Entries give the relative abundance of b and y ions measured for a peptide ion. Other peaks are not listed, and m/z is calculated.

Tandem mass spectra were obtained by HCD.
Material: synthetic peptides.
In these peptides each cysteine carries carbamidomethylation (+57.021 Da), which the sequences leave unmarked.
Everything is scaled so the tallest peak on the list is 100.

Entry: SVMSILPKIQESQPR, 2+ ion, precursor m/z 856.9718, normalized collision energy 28
(1082.595, 100) (y9)
(1195.679, 36) (y10)
(272.172, 18) (y2)
(405.180, 15) (b4)
(541.801, 13) (y9++)
(318.148, 12) (b3)
(518.264, 11) (b5)
(744.363, 11) (y6)
(175.119, 10) (y1)
(487.262, 9) (y4)
(631.348, 9) (b6)
(598.343, 7) (y10++)
(1395.795, 6) (y12)
(698.401, 5) (y12++)
(985.543, 5) (y8)
(616.305, 4) (y5)
(969.580, 4) (b9)
(654.885, 3) (y11++)

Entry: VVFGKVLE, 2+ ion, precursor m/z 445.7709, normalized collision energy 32
(545.329, 100) (y5)
(692.398, 81) (y6)
(199.144, 56) (b2)
(148.060, 22) (y1)
(531.329, 13) (b5)
(261.145, 11) (y2)
(488.308, 9) (y4)
(791.466, 8) (y7)
(346.703, 6) (y6++)
(630.397, 4) (b6)

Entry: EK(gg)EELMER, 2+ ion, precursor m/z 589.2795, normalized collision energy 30
(806.371, 100) (y6)
(677.329, 52) (y5)
(435.202, 49) (y3)
(548.286, 39) (y4)
(304.162, 23) (y2)
(175.119, 21) (y1)
(372.188, 14) (b2)
(524.758, 8) (y7++)
(501.230, 6) (b3)